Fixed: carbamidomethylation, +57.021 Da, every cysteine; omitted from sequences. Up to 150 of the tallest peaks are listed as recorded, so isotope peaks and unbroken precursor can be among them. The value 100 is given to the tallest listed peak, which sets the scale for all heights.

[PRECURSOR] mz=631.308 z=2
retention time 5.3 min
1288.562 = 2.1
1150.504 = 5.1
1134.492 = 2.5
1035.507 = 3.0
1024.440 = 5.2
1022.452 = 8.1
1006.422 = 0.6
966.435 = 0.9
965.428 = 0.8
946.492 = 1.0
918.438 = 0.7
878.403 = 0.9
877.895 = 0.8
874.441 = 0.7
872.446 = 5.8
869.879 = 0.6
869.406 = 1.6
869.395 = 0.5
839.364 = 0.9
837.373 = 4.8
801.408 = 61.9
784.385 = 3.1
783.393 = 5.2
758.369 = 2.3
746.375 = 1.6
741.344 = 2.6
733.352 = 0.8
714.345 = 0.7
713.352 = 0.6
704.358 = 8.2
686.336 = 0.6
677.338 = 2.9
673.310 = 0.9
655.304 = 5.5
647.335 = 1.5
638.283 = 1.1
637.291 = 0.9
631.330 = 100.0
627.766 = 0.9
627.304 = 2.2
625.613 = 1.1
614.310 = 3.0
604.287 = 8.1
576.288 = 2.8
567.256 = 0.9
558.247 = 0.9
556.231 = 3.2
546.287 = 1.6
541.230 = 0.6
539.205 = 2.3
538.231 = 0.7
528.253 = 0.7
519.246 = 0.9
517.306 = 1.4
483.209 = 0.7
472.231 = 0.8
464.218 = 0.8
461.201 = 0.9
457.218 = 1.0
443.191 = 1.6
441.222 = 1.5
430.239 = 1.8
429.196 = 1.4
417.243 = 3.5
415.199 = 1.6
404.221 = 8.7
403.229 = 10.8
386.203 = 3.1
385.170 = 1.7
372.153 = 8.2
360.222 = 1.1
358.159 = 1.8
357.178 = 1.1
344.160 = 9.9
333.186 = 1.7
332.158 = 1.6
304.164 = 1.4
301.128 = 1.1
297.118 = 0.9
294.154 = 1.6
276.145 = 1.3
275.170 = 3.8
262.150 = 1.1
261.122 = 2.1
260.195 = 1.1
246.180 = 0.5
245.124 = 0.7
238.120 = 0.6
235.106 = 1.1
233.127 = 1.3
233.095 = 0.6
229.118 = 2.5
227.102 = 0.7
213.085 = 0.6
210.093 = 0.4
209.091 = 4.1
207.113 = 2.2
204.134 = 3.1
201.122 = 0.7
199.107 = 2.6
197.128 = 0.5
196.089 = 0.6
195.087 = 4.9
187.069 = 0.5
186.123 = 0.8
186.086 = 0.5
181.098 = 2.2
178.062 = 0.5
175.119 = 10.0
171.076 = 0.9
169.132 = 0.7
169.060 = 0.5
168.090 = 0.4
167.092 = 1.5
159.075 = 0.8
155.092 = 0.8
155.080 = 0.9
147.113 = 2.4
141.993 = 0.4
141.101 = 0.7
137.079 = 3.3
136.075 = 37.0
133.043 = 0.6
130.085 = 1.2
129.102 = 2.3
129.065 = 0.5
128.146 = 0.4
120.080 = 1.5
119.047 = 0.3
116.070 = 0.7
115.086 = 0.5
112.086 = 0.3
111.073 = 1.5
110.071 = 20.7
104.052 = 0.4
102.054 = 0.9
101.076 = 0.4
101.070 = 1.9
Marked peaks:
y1 +K: 147.11
y2 +V: 246.18
y3 +N: 360.22
y4 +G: 417.24
y5 +E: 546.29
y6 +T: 647.34
y7 +G: 704.36
y8 +P: 801.41
y9 +A: 872.45
y10 +Y: 1035.51
b2 +EP: 227.10
b4 +YA: 461.20
y1-H2O: 129.10
y1-NH3: 130.09
y8-H2O: 783.39
y8-NH3: 784.39
b2-H2O: 209.09
b3-H2O: 372.15
b4-H2O: 443.19
a1: 102.05
a2: 199.11
int. PG: 155.08
int. GT: 159.08
int. EG-H2O: 169.06
int. EG: 187.07
int. YA-CO: 207.11
int. PY-CO: 233.13
int. YA: 235.11
int. PY: 261.12
int. PYA: 332.16
int. PGTE: 385.17
int. PGTEGN: 556.23
Imm-Y: 136.08
Imm-Y M+1: 137.08
b2-H2O M+1: 210.09
Proposed sequence: EPYAPGTEGNVK
Posterior probability: 99%
Mods: none | Molecular formula: C55H84N14O20 | Monoisotopic mass: 1260.5986 Da | Matched intensity: 37% | Bonds covered: 10 of 11 | Neutral mass: 1260.601 Da

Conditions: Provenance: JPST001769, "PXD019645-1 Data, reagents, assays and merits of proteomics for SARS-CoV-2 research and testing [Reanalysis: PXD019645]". Protein digestion was performed with trypsin. The instrument in this experiment was Orbitrap Fusion Lumos.